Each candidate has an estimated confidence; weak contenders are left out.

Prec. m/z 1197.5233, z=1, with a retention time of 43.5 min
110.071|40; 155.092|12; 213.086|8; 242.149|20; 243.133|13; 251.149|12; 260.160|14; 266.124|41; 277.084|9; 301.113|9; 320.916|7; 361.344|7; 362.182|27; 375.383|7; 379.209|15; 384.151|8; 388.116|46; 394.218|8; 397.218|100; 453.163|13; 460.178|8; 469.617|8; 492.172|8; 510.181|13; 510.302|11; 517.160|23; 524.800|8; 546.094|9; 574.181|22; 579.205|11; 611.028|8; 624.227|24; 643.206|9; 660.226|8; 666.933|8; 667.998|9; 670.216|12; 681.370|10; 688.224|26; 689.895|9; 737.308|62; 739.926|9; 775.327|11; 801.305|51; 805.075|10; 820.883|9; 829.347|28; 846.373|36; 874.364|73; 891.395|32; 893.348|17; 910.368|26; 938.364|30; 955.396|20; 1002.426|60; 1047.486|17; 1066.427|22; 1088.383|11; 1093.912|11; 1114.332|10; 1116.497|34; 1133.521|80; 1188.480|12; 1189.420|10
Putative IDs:
1) [Gln->pyro-Glu]-QEM[Oxidation]EGNLHQL [99%]
Modifications: cyclisation to pyroglutamate on the N-terminus and oxidation on M3
Formula: C49H76N14O19S
Theoretical neutral mass: 1196.5132 Da
Precursor error: +2.4 ppm
Share of listed intensity explained: 61%
Cleavages seen: 7 of 9
Precursor neutral mass: 1196.516 Da
Order not fixed by the main ion series: Q1-M3
Identified fragments:
110.071|40 H immonium; 155.092|12 n/a; 213.086|8 a2+; 242.149|20 y2-H2O+; 243.133|13 n/a; 251.149|12 n/a; 260.160|14 y2+; 266.124|41 n/a; 277.084|9 n/a; 301.113|9 internal EGN; 320.916|7 n/a; 361.344|7 n/a; 362.182|27 n/a; 375.383|7 n/a; 379.209|15 y3-H2O+; 384.151|8 n/a; 388.116|46 b3+; 394.218|8 n/a; 397.218|100 y3+; 453.163|13 b4-CH4SO+; 460.178|8 n/a; 469.617|8 n/a; 492.172|8 n/a; 510.181|13 b5-CH4SO+; 510.302|11 y4+; 517.160|23 b4+; 524.800|8 n/a; 546.094|9 n/a; 574.181|22 b5+; 579.205|11 n/a; 611.028|8 n/a; 624.227|24 b6-CH4SO+; 643.206|9 n/a; 660.226|8 a6+; 666.933|8 n/a; 667.998|9 n/a; 670.216|12 b6-H2O+; 681.370|10 y6+; 688.224|26 b6+; 689.895|9 n/a; 737.308|62 b7-CH4SO+; 739.926|9 n/a; 775.327|11 n/a; 801.305|51 b7+; 805.075|10 n/a; 820.883|9 n/a; 829.347|28 n/a; 846.373|36 n/a; 874.364|73 b8-CH4SO+; 891.395|32 n/a; 893.348|17 n/a; 910.368|26 a8+; 938.364|30 b8+; 955.396|20 n/a; 1002.426|60 b9-CH4SO+; 1047.486|17 n/a; 1066.427|22 b9+; 1088.383|11 n/a; 1093.912|11 n/a; 1114.332|10 n/a; 1116.497|34 n/a; 1133.521|80 precursor-CH4SO+; 1188.480|12 n/a; 1189.420|10 n/a

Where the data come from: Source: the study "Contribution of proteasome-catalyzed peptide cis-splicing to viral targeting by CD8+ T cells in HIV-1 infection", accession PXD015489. The sample derives from Homo sapiens. Sample conditions: strain: C8166; material: T cell line cells; treatment: HIV-1 IIIB infection; extract: HLA class I-bound peptides (W6/32 immunoprecipitation). The experiment did not involve protease digestion of the sample. Source instrument: Orbitrap Fusion Lumos.